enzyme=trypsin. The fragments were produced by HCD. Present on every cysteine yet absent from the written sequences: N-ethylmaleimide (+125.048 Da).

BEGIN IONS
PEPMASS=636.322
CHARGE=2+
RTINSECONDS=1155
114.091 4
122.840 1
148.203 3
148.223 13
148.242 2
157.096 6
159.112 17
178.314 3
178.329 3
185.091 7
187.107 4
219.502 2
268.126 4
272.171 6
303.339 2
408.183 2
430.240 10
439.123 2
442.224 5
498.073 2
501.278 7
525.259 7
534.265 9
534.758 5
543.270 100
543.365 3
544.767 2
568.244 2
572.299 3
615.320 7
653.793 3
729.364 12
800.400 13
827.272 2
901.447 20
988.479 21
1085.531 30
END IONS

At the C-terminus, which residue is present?
Arginine [R].

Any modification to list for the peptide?
No modifications to list.

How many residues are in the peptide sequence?
13 residues in total.

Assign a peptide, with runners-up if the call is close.
#1 SVPSTANNAGTPR, probability 99%

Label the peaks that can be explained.
y11 (1085.531); y10 (988.479); y9 (901.447); a2 (159.112); y8 (800.400); y7 (729.364); y4 (430.240); y11-H2O 2+ (534.265); y6 (615.320); int PS (185.091); y5 (501.278); y2 (272.171); int PS-CO (157.096); y9-H2O 2+ (442.224); y11-NH3 2+ (534.758); b2 (187.107)

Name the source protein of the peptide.
Uncharacterized protein (FGENESH: predicted gene_5.228, A0A0K3CE23, Rhodotorula toruloides), residues 71 to 83.